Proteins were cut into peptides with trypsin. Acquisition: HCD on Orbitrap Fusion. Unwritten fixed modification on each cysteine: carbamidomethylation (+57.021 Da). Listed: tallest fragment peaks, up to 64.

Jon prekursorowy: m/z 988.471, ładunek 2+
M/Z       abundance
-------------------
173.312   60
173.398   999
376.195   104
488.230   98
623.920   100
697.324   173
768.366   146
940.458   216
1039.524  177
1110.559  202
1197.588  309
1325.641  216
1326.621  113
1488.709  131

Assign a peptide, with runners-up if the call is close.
{"DLSATYQSAVTAASAYSNR": "high, 99%"}

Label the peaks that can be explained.
376.195 → y_3 +SNR
697.324 → y_6 +SAY
768.366 → y_7 +A
940.458 → y_9 +TA
1039.524 → y_10 +V
1110.559 → y_11 +A
1197.588 → y_12 +S
1325.641 → y_13 +Q
1488.709 → y_14 +Y
488.230 → b_5

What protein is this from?
DegV domain-containing protein (FEAC_18170, A0A0D8FT53), residues 92 to 110.

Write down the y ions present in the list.
y3, y6, y7, y9, y10, y11, y12, y13 and y14.